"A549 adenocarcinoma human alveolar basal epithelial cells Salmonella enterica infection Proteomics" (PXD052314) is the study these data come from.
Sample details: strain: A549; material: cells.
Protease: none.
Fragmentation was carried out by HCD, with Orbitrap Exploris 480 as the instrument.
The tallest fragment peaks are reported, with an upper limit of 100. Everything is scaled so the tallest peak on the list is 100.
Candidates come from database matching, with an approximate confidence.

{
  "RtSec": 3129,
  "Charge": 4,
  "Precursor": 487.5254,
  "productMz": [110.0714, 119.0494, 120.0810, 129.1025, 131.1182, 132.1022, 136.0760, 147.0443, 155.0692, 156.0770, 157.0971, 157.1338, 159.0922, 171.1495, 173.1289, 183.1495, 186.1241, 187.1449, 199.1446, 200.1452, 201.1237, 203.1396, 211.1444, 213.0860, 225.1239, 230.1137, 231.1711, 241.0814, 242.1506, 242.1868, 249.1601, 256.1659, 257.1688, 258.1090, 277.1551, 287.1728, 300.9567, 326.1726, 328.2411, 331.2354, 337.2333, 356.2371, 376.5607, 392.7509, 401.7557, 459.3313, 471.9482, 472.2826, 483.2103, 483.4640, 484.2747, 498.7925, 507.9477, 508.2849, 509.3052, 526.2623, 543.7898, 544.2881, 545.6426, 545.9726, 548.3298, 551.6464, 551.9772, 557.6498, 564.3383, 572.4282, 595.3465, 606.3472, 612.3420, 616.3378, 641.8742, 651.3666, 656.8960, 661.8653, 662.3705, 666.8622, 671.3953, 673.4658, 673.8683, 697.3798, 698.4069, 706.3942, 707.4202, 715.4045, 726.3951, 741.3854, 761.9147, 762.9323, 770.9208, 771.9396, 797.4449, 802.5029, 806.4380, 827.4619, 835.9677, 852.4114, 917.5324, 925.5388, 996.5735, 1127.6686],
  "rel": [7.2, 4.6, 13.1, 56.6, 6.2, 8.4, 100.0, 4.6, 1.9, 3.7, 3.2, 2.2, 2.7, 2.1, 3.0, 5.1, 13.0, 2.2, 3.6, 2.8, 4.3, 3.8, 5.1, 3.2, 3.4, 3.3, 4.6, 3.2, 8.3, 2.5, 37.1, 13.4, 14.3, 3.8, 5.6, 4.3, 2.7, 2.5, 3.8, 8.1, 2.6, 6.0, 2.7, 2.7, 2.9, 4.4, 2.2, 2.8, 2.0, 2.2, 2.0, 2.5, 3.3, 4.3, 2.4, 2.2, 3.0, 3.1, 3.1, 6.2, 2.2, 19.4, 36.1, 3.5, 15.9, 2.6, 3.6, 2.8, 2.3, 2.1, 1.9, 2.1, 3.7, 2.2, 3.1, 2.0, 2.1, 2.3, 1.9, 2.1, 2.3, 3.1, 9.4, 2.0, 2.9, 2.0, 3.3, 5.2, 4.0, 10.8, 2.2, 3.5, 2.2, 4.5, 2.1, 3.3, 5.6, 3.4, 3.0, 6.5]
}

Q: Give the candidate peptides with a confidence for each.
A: YLQETGKPLDETLKKAL (prob. 0.99)

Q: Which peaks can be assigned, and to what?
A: 132.1022 [y1], 203.1396 [y2], 331.2354 [y3], 459.3313 [y4], 673.4658 [y6], 337.2333 [y6^2], 802.5029 [y7], 401.7557 [y7^2], 917.5324 [y8], 1127.6686 [y10], 564.3383 [y10^2], 376.5607 [y10^3], 656.8960 [y12^2], 707.4202 [y13^2], 471.9482 [y13^3], 771.9396 [y14^2], 835.9677 [y15^2], 557.6498 [y15^3], 595.3465 [y16^3], 277.1551 [b2], 392.7509 [y7-H2O^2], 762.9323 [y14-H2O^2], 827.4619 [y15-NH3^2], 249.1601 [a2], 183.1495 [internal PL-CO], 186.1241 [internal GK], 211.1444 [internal PL], 230.1137 [internal QE-CO], 242.1506 [internal LQ], 242.1868 [internal LK], 258.1090 [internal QE], 287.1728 [internal TGK], 326.1726 [internal PLD], 136.0760 [immonium Y], 472.2826 [y13^3 13C]

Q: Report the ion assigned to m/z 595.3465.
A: The peak at m/z 595.3465 is assigned to y16^3, which represents the last 16 residues (LQETGKPLDETLKKAL), charge 3+.

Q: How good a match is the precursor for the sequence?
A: Taking 487.5254 as the calculated m/z, the error equals 0.0 ppm.

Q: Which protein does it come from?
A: Annexin A1 (ANXA1, P04083, Homo sapiens), residues 84 to 100.